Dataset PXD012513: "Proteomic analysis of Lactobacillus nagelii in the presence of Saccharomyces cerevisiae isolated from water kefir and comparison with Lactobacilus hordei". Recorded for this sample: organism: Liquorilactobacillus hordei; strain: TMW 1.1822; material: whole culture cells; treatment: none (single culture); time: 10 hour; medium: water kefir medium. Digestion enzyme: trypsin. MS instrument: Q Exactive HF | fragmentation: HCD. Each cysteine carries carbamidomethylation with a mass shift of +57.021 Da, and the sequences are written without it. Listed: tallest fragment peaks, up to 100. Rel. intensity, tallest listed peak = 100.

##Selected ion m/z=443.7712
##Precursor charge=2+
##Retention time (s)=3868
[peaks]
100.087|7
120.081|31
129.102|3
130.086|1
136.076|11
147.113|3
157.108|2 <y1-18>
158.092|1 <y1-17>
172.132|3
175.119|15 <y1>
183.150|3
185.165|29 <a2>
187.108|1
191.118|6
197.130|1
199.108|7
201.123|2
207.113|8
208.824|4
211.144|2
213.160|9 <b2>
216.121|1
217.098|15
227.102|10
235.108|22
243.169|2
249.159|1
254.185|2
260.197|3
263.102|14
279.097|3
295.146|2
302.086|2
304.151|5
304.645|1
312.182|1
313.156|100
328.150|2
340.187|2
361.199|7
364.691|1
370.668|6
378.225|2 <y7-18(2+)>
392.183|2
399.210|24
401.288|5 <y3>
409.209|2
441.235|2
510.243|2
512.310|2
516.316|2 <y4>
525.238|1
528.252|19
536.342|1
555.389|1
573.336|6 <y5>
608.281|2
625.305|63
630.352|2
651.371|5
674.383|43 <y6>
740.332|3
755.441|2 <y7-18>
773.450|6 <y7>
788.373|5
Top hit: IVTGDLLR (firm)
Modified residues: none; Molecular formula: C39H71N11O12; Backbone bonds with an ion: 6 of 7; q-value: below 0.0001; Protein match: Glycerol phosphate lipoteichoic acid synthase (BSQ49_08720, A0A3S6QQC5); Measured neutral mass: 885.528 Da